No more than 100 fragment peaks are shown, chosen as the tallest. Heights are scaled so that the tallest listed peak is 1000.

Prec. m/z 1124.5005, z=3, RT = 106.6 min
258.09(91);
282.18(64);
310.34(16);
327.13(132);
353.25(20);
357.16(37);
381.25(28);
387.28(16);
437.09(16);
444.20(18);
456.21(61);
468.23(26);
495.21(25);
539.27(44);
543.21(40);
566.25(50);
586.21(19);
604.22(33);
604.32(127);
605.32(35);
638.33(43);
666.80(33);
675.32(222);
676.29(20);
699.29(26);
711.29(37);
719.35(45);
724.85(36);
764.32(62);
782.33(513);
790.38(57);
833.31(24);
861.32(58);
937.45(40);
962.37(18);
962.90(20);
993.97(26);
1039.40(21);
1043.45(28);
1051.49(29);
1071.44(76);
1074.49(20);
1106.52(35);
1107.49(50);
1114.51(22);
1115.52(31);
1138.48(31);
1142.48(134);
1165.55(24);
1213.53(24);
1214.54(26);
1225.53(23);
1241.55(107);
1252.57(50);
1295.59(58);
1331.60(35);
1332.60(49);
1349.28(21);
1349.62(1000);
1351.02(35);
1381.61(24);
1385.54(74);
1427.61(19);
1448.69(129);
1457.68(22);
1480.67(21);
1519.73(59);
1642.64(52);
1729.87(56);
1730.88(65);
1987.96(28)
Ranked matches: {"TDPNDPAAPC[+57.0215]VSC[+57.0215]PC[+57.0215]PLAVPSNNFADGC[+57.0215]VLR": "99%"}
Monoisotopic mass: 3370.4839 Da
Mass error: -1.3 ppm
Bonds covered: 18 of 30
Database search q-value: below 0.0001
Order taken from the database: T1-D5, P6-A7, P9-C10, P14-C15, P16-L17, G27-R31
Explained peaks:
1349.62	y12
782.33	b8
675.32	y12^2+
327.13	int. DPN
1448.69	y13
604.32	y5
258.09	int. PC[+57.0215]
1385.54	b13
282.18	int. PLA
764.32	b8-H2O
1519.73	y14
1295.59	y23^2+
790.38	y7
1729.87	y16
1642.64	b15
566.25	int. PNDPAA
1252.57	y11
1332.60	y12-NH3
719.35	y6
539.27	int. PC[+57.0215]PLA
638.33	int. PC[+57.0215]PLAV
543.21	b5
937.45	y8
711.29	b7
357.16	int. PC[+57.0215]V
724.85	y13^2+
1331.60	y12-H2O
666.80	y12-NH3^2+
604.22	int. PC[+57.0215]VSC[+57.0215]
1138.48	b11
1051.49	y9
381.25	int. PLAV
468.23	int. PC[+57.0215]PL
993.97	y18^2+
1165.55	y10
1225.53	b12
1039.40	b10

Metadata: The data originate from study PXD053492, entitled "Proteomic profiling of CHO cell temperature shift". This sample is of Cricetulus griseus origin. Sample details: strain: CHO-K1 (monoclonal antibody producing); material: cells; medium: SFM-II; treatment: temperature shift to 31 °C. Cleavage enzyme: trypsin. Run on Orbitrap Eclipse, fragmented with HCD.